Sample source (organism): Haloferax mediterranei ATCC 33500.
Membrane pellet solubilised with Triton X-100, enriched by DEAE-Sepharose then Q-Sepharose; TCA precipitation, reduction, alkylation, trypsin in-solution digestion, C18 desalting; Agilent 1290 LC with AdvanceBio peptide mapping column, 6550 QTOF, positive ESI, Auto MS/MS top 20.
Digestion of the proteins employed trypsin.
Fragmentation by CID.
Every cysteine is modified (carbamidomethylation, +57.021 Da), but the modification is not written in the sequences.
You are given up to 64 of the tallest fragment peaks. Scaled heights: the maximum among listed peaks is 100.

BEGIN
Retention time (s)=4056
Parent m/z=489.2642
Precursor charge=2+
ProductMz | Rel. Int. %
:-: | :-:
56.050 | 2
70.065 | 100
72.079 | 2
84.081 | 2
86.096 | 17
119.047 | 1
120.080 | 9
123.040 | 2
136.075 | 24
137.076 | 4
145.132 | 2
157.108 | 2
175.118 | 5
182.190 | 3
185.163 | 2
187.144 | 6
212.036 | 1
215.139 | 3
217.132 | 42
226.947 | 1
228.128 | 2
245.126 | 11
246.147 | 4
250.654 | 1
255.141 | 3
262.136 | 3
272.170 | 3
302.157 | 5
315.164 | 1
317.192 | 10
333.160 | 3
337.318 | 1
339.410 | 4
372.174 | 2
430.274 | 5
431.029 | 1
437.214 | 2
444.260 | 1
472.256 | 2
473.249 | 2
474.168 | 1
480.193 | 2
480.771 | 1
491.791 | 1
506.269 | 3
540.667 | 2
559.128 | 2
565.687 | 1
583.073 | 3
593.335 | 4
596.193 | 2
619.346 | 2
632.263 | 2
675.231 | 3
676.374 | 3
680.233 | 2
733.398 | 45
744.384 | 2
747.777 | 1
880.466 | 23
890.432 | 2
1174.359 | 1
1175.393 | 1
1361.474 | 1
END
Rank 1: PFGGLSFPR (prob. 99%)
Calculated mass: 976.5131 Da
Cleavages seen: 7 of 8
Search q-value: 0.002
Order not shown by the fragments: S6-F7
Labelled peaks: Imm-P = 70.065, Imm-L/I = 86.096, Imm-F = 120.080, y1-H2O = 157.108, y1 = 175.118, a2 = 217.132, b2 = 245.126, y2-NH3 = 255.141, y2 = 272.170, internal GGLS = 315.164, a5 = 444.260, b5 = 472.256, y4 = 506.269, y5 = 619.346, y6 = 676.374, y7 = 733.398, y8 = 880.466